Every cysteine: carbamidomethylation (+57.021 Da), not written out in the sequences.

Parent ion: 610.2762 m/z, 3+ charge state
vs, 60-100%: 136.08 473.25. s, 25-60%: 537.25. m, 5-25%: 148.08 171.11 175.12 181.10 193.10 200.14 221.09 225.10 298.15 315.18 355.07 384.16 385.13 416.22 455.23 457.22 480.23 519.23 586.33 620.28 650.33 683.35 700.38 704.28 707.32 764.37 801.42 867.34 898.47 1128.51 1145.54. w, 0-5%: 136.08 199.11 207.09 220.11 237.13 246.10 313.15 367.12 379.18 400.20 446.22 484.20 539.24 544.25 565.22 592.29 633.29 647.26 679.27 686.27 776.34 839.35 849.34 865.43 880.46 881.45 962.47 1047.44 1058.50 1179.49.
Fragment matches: 136.08 imm. Y, 171.11 internal LG, 175.12 y1, 181.10 internal PT-H2O, 193.10 a2, 199.11 internal PT, 207.09 internal HS-H2O, 221.09 b2, 225.10 internal HS, 237.13 internal VH, 313.15 internal PTN, 315.18 y3-CH4SO, 367.12 internal HSC-H2O, 379.18 y3, 384.16 b3, 385.13 internal HSC, 400.20 internal YVH, 416.22 y4-CH4SO, 457.22 internal GYVH, 473.25 y5-CH4SO, 480.23 y4, 484.20 internal VHSC, 519.23 y5-H2O, 537.25 y5, 586.33 y6-CH4SO, 592.29 a5, 620.28 b5, 650.33 y6, 700.38 y7-CH4SO, 707.32 b6, 764.37 y7, 801.42 y8-CH4SO, 839.35 a7, 849.34 b7-H2O, 867.34 b7, 898.47 y9-CH4SO, 962.47 y9, 1047.44 b9-H2O, 1058.50 y10-CH4SO, 1145.54 y11-CH4SO, 1179.49 b10
Top candidate: YGYVHSCPTNLGTGM[+15.9949]R
Confidence: high, 99%
Alternative assignments: n/a
Theoretical neutral mass: 1827.8032 Da
Precursor error: +1.9 ppm
Backbone bonds with an ion: 11 of 15
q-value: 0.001
Precursor neutral mass: 1827.807 Da

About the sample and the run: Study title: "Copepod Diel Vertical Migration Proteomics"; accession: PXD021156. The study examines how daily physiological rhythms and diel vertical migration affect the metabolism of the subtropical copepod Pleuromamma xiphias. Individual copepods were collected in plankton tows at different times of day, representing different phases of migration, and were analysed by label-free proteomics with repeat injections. Recorded for this sample: organism: Pleuromamma xiphias; material: whole body (single copepod); setting: open ocean, subtropical Atlantic, plankton tow. The protease here was trypsin. The spectra come from Q Exactive, and fragmentation was by HCD.